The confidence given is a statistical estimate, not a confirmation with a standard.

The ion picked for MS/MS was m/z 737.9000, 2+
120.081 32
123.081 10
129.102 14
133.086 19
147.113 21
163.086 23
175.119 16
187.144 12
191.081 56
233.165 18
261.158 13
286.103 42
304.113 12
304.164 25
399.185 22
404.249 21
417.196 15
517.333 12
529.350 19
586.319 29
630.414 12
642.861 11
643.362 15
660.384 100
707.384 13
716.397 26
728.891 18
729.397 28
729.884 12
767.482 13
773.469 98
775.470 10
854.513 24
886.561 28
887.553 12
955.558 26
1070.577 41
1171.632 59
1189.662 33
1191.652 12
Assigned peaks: 147.113 is y(1) +K | 404.249 is y(4) +SAV | 517.333 is y(5) +L | 630.414 is y(6) +L | 767.482 is y(7) +H | 854.513 is y(8) +S | 955.558 is y(9) +T | 1070.577 is y(10) +D | 1171.632 is y(11) +T | 586.319 is y(11)(2+) | 642.861 is y(12)(2+) +L | 191.081 is b(1) +(+43.01)-F | 304.164 is b(2) +L | 129.102 is y(1)-18 | 163.086 is a(1) | 728.891 is prec-18(2+) | 286.103 is int DTS-18 | 304.113 is int DTS | 120.081 is imm. F | 643.362 is y(12)(2+) isotope | 729.397 is prec-18(2+) isotope
Sequences that fit:
#1 (+43.01)-FLTDTSHLLSAVK | 0.99
Modifications: carbamylation on the N-terminus | Error: +1.8 ppm | Species: Homo sapiens | Stretches of unproven order: S10-V12

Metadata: This one is from Homo sapiens. Experimental condition: run type: fraction series; strain: HEK293; material: cells; fraction: 08. The digest was prepared with trypsin. Tandem mass spectra were obtained by HCD.